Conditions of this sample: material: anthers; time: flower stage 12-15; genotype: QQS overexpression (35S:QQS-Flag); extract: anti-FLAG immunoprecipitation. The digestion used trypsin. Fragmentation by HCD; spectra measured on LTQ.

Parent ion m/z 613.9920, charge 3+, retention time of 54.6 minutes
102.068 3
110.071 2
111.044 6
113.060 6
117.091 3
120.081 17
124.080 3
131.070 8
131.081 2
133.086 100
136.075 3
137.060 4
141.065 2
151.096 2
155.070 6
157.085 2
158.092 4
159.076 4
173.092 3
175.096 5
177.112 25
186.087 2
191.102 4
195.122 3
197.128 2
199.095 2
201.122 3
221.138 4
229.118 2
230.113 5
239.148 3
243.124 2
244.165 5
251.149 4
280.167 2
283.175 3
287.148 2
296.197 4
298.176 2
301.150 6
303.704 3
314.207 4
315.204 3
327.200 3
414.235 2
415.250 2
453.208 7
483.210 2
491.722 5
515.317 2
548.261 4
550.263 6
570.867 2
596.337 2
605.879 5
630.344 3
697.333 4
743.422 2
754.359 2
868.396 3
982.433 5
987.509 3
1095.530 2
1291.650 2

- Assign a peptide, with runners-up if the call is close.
    HLSDPFGNNLLTVIAGTA (very high)

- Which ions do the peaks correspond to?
  110.07 Imm-H; 120.08 Imm-F; 173.09 y(2)-H2O+; 191.10 y(2)+; 230.11 y(3)-H2O+; 251.15 b(2)+; 296.20 internal LTV-H2O; 301.15 y(4)-H2O+; 314.21 internal LTV; 414.24 y(5)-H2O+; 453.21 b(4)+; 483.21 b(9)-NH3++; 491.72 b(9)++; 548.26 b(10)++; 550.26 b(5)+; 697.33 b(6)+; 754.36 b(7)+; 868.40 b(8)+; 982.43 b(9)+; 1095.53 b(10)+; 1291.65 b(12)-H2O+

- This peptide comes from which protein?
  Chlorophyll a-b binding protein CP26, chloroplastic (LHCB5, Q9XF89), residues 257 to 274 (shared; other genes: 2).

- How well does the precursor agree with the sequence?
  Theory gives m/z 613.9915; the error is then +0.8 ppm.